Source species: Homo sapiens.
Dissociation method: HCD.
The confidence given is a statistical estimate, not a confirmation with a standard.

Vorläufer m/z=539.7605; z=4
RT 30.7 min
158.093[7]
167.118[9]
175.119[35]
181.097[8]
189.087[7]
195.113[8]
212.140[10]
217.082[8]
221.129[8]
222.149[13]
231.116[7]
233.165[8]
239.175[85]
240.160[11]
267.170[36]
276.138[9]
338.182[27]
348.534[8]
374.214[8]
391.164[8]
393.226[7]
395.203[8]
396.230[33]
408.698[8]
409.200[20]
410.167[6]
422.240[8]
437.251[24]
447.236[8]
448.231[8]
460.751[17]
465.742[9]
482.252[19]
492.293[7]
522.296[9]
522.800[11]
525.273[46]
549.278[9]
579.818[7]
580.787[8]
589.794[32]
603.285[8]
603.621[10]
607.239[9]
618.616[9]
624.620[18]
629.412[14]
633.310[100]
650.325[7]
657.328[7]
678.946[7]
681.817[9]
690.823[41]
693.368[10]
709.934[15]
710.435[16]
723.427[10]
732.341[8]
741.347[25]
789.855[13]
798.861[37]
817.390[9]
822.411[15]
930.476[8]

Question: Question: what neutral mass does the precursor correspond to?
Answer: The neutral mass is 2155.013 Da, from (m/z − 1.00728) × 4.

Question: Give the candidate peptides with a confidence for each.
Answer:
1. RKM[Oxidation]KDTDSEEEIREAFR [99%]

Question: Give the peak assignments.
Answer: y1-NH3 (158.09); y1 (175.12); internal DT-CO (189.09); internal DT (217.08); internal KM[Oxidation] (276.14); b5++ (338.18); internal M[Oxidation]KD (391.16); y3 (393.23); y6++ (396.23); y7++ (460.75); y8++ (525.27); y9-H2O++ (580.79); y9++ (589.79); y15+++ (624.62); y10++ (633.31); y11-H2O++ (681.82); y11++ (690.82); y12-H2O++ (732.34); y12++ (741.35); y13-H2O++ (789.86); y13++ (798.86)